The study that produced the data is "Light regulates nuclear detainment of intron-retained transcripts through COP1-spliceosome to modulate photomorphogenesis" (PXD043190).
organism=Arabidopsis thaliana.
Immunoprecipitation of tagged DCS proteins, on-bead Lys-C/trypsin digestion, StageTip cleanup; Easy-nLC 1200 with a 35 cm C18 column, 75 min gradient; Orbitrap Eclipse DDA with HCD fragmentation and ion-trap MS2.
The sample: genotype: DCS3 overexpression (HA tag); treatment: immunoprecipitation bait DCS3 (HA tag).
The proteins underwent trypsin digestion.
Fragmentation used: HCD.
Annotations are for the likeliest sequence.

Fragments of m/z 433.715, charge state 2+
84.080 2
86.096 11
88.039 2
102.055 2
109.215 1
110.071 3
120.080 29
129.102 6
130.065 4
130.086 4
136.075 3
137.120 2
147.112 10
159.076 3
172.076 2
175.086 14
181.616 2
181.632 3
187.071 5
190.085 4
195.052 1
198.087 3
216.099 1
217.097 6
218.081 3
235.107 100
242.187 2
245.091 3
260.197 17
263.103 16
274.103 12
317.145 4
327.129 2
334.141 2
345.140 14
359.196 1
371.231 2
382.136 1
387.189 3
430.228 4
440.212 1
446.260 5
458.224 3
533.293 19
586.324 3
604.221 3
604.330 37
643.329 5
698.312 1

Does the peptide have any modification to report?
The answer is no.

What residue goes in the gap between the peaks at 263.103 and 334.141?
A residue mass of 71.037, that of alanine (A), matches the observed gap of 71.038.

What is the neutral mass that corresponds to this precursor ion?
Using (m/z − 1.00728) × 2, the mass is 865.415 Da.

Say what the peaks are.
235.107 is a2, 604.330 is y6, 120.080 is immonium F, 533.293 is y5, 260.197 is y2, 263.103 is b2, 345.140 is internal-ASGE, 274.103 is internal-SGE, 86.096 is immonium L/I, 147.112 is y1, 129.102 is y1-H2O, 446.260 is y4, 187.071 is internal-GE, 130.086 is y1-NH3, 198.087 is internal-ASG-H2O, 387.189 is internal-SGEI, 245.091 is b2-H2O, 586.324 is y6-H2O, 159.076 is internal-AS, 102.055 is immonium E, 371.231 is y3-H2O, 84.080 is immonium K-NH3, 88.039 is a1, 242.187 is y2-H2O, 334.141 is b3, 216.099 is internal-ASG

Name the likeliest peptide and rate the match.
DFASGEIK
Match probability: 0.95
Could also be: none